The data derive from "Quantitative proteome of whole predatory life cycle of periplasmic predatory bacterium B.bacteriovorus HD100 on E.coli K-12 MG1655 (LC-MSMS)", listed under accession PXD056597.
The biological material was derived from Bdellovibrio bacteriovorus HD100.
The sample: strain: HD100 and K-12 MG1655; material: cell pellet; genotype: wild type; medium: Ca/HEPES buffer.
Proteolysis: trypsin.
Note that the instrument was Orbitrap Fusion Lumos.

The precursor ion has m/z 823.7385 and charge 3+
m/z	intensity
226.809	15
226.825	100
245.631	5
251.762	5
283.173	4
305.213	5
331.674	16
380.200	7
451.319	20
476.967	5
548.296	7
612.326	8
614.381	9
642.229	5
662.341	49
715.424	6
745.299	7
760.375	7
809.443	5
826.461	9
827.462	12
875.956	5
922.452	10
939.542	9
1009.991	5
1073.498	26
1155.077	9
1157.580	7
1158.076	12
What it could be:
#1 (tmtpro)-NENPYIVFDPTDFQFYR 90%
Molecular formula: C110[13C]7H162N24[15N]2O33; Monoisotopic mass: 2468.1973 Da; Error: -1.5 ppm; Matched intensity: 27%; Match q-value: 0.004; Protein: Uncharacterized protein (Bd0086, Q6MRJ3); Protein positions: 234-250; Taxon: Bdellovibrio bacteriovorus
Identified fragments:
305.213 → cleaved tag
548.296 → b2
662.341 → b3
760.375 → y5
922.452 → b5
1073.498 → y8
Likely interfering peptide: (tmtpro)-GYSLTIPIAQEDGAPVSTILDETYK(tmtpro) (4+), giving y1 451.319, b3 612.326, y2 614.381, y3 715.424, b5 826.461, b6 939.542